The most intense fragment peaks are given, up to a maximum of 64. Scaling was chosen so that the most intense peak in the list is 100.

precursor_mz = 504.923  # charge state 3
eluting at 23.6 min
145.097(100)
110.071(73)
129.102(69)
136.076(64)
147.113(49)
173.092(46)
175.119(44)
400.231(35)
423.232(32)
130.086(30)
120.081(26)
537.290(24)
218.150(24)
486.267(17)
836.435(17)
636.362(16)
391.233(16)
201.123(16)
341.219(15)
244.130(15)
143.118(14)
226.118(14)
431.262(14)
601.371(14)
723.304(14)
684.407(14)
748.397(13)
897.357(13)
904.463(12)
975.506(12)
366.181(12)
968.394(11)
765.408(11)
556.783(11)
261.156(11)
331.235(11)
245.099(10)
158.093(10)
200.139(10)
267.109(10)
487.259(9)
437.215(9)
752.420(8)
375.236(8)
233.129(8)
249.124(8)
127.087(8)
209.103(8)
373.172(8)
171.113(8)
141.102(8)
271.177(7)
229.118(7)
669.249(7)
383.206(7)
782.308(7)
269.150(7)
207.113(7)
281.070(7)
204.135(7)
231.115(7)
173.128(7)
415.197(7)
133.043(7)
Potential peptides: {"TAVEHATDEDILAK": "99%"}
Modifications: none; Calculated mass: 1511.7468 Da; Bond coverage: 7 of 13
Ions assigned: H immonium at 110.071, y1-H2O at 129.102, y1-NH3 at 130.086, a2 at 145.097, y1 at 147.113, b2 at 173.092, y2-H2O at 200.139, y2-NH3 at 201.123, y2 at 218.150, y3 at 331.235, int AVEH at 437.215, y10 2+ at 556.783, y8 at 904.463, y9 at 975.506

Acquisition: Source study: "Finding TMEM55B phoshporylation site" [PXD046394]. The sample derives from Homo sapiens. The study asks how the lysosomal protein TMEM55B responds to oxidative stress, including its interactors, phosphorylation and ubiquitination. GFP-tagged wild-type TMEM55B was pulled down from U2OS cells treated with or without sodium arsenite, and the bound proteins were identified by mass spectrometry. Conditions of this sample: strain: U2OS; material: cells; genotype: TMEM55B wild type-GFP expression (adenovirus); treatment: sodium arsenite; dose: 300 µM; time: 2 h; extract: GFP pull-down, gel band, chymotrypsin digest. These are HCD spectra acquired on Orbitrap Fusion Lumos.